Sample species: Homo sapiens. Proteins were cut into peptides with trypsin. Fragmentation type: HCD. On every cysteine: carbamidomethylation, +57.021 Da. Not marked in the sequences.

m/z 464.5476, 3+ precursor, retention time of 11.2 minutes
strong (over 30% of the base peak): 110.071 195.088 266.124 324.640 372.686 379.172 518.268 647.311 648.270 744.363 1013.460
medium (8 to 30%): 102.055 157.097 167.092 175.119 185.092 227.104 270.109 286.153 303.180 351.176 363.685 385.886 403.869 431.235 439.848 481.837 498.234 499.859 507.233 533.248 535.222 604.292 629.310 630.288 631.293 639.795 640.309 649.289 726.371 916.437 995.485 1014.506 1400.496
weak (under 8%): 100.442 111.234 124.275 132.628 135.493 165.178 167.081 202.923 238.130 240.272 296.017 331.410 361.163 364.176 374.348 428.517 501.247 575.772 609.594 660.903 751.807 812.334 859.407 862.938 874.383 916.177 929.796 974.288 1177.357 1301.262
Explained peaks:
y1 +R 175.12
y2 +Q 303.18
y3 +Q 431.24
y4 +S 518.27
y5 +E 647.31
y6 +P 744.36
y6^2+ 372.69
y9 +PGD 1013.46
y9^2+ 507.23
y10^2+ +H 575.77
y12^2+ +AG 639.80
b2 +[+42.0106]-AA 185.09
b4 +GH 379.17
b6 +PG 533.25
b7 +D 648.27
b7^2+ 324.64
b9 +PE 874.38
y2-NH3 286.15
y4-NH3 501.25
y5-H2O 629.31
y5-NH3 630.29
y6-H2O^2+ 363.69
y6-NH3^2+ 364.18
y9-H2O^2+ 498.23
b2-H2O 167.08
b4-H2O 361.16
a2 157.10
a4 351.18
int GH-CO 167.09
int GH 195.09
int PE 227.10
int AGH 266.12
int PGD 270.11
E immonium 102.06
H immonium 110.07
Putative peptide: [+42.0106]-AAGHPGDPESQQR
Probability: 0.99
Alternative assignments: none
Formula: C56H86N20O22
Theoretical neutral mass: 1390.6226 Da
Error: -1.1 ppm
Matched intensity: 72%
Bond coverage: 11 of 12
Protein: Talin-1 (TLN1, Q9Y490)
Neutral mass: 1390.621 Da